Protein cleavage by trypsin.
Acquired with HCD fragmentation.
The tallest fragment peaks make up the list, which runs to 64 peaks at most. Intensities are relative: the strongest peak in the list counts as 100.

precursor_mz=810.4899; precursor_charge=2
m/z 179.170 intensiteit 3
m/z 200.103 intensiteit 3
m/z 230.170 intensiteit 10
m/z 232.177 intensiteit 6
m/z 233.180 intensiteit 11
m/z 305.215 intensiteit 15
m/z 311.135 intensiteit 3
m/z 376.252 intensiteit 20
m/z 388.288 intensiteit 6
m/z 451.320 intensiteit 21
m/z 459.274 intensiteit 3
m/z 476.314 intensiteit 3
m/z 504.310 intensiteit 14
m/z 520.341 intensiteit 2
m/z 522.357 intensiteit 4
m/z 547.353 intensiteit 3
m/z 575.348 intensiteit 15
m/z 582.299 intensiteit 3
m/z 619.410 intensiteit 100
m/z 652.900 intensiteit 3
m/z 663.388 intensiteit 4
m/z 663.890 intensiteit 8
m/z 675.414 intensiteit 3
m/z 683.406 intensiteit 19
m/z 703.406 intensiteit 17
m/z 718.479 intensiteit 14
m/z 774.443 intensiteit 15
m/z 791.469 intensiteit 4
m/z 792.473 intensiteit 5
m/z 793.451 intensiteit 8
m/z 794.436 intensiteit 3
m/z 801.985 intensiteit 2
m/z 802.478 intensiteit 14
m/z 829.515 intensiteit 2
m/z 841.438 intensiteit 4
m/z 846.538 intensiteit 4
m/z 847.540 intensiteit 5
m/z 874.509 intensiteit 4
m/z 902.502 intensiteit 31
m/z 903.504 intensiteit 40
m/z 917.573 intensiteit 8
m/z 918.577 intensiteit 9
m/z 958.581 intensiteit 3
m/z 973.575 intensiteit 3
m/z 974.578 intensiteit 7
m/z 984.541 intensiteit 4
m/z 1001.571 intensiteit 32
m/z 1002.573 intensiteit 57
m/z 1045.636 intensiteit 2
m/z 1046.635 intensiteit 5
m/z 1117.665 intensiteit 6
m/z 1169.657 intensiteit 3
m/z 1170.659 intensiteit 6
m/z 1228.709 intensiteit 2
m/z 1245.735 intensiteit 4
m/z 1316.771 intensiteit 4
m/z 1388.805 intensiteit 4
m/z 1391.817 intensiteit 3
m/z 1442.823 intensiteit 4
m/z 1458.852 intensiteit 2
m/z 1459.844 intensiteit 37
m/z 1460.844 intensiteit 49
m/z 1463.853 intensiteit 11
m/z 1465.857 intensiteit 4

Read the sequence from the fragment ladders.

For the precursor at m/z 810.4899 in charge state 2+, the neutral mass is 1618.965 Da.

y ladder (C-terminus first), start = water + proton (19.018):
y1 451.320: +432.302 = K(+304.21)
y2 522.357: +71.037 = A
y3 619.410: +97.053 = P
y4 718.479: +99.069 = V
y5 846.538: +128.059 = Q
y6 917.573: +71.035 = A
y7 1045.636: +128.063 = Q
Mass difference, last y ion to MH+: 574.34 = possibly N + R, after taking off the terminal +304.21 (order not shown)

b-ion series, N-terminus onward, starting at 1.007 (a proton):
b1 376.252: +375.245 = A with the terminal +304.21
b2 504.310: +128.058 = Q
b3 575.348: +71.038 = A
b4 703.406: +128.058 = Q
b5 774.443: +71.037 = A
b6 902.502: +128.059 = Q
b7 1001.571: +99.069 = V
b9 1169.657: +168.086 = possibly A + P (order not shown)
How far from the last b ion to MH+ minus water? 432.30 = K(+304.21)

Record: peptide [+304.2071]-AQAQAQVPAK[+304.2071], matched; mass 1618.965 Da, calculated.

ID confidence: very high, 99%
Peaks accounted for: 619.410 [y(3)], 1001.571 [b(7)], 902.502 [b(6)], 451.320 [y(1)], 376.252 [b(1)], 703.406 [b(4)], 575.348 [b(3)], 774.443 [b(5)], 305.215 [whole tag], 718.479 [y(4)], 504.310 [b(2)], 917.573 [y(6)], 984.541 [b(7)-17], 874.509 [a(6)], 522.357 [y(2)], 846.538 [y(5)], 973.575 [a(7)], 200.103 [int(QA)], 675.414 [a(4)], 547.353 [a(3)], 1169.657 [b(9)], 476.314 [a(2)], 1045.636 [y(7)], 829.515 [y(5)-17]